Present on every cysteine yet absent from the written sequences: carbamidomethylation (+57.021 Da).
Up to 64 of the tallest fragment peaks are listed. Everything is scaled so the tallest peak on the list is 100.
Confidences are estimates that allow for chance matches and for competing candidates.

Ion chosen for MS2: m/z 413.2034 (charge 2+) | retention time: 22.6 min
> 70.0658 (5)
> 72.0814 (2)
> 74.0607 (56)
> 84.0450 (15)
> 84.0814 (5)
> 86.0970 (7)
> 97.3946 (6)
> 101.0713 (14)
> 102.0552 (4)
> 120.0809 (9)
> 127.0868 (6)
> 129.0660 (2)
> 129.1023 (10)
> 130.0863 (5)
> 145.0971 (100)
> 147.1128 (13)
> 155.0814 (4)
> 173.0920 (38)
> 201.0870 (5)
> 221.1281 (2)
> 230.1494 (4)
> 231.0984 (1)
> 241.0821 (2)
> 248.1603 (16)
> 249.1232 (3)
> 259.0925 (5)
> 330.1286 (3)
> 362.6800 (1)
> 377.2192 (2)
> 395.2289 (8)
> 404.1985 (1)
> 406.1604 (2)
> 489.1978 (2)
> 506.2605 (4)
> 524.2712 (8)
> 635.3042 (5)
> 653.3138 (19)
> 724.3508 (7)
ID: TAEEFTK (prob. 0.99)
Monoisotopic mass: 824.3916 Da
Error: +0.8 ppm
Intensity explained: 89%
Cleavages seen: 6 of 6
Source protein: UBC core domain-containing protein (PLOB_00027727, A0ABN8NWG9)
Taxon: Porites lobata
Peaks accounted for: 147.1128 is y1 | 248.1603 is y2 | 395.2289 is y3 | 524.2712 is y4 | 653.3138 is y5 | 724.3508 is y6 | 362.6800 is y6++ | 173.0920 is b2 | 129.1023 is y1-H2O | 130.0863 is y1-NH3 | 230.1494 is y2-H2O | 377.2192 is y3-H2O | 506.2605 is y4-H2O | 635.3042 is y5-H2O | 155.0814 is b2-H2O | 74.0607 is a1 | 145.0971 is a2 | 404.1985 is precursor-H2O++ | 201.0870 is AE internal | 221.1281 is FT-CO internal | 231.0984 is EE-CO internal | 241.0821 is EE-H2O internal | 249.1232 is FT internal | 259.0925 is EE internal | 330.1286 is AEE internal | 406.1604 is EEF internal | 84.0450 is immonium E-H2O | 84.0814 is immonium K-NH3 | 102.0552 is immonium E | 120.0809 is immonium F

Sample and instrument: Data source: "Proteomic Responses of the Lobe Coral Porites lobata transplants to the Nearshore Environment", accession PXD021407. Organism(s): Porites lobata. Experimental condition: material: coral fragment; extract: host S9 post-mitochondrial protein fraction, tryptic digest. Digestion was done with trypsin. The spectra come from Q Exactive, and fragmentation was by HCD.